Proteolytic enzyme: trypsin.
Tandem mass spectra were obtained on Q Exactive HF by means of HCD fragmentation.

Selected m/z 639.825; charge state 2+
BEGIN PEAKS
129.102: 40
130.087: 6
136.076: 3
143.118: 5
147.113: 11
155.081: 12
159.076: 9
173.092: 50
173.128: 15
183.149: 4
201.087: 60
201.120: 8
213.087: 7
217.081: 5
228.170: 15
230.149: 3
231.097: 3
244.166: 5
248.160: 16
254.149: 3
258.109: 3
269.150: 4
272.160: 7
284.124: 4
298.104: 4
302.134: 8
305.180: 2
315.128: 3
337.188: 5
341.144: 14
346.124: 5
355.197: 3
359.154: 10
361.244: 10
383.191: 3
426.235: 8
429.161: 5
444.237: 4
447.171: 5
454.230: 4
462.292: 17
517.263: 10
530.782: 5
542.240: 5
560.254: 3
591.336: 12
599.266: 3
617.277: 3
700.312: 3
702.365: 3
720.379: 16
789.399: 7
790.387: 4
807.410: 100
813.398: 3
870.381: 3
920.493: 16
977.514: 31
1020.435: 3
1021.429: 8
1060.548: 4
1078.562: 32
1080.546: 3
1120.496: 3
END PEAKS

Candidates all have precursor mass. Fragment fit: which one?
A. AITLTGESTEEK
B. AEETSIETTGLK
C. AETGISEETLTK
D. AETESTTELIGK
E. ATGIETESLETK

C. Number of matched b and y ions: 1 for A, 3 for B, 13 for C, 5 for D and 4 for E.

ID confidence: confident, 99%
Marked peaks:
- 129.102: y1-H2O
- 130.087: y1-NH3
- 147.113: y1
- 159.076: int TG
- 173.092: a2
- 201.087: b2
- 213.087: int ET-H2O
- 217.081: int SE
- 230.149: y2-H2O
- 231.097: int ET
- 248.160: y2
- 254.149: int TGI-H2O
- 272.160: int TGI
- 284.124: b3-H2O
- 302.134: b3
- 341.144: b4-H2O
- 346.124: int SEE
- 359.154: b4
- 361.244: y3
- 447.171: int SEET
- 454.230: b5-H2O
- 462.292: y4
- 530.782: y10-H2O^2
- 591.336: y5
- 702.365: y6-H2O
- 720.379: y6
- 789.399: y7-H2O
- 790.387: y7-NH3
- 807.410: y7
- 920.493: y8
- 977.514: y9
- 1060.548: y10-H2O
- 1078.562: y10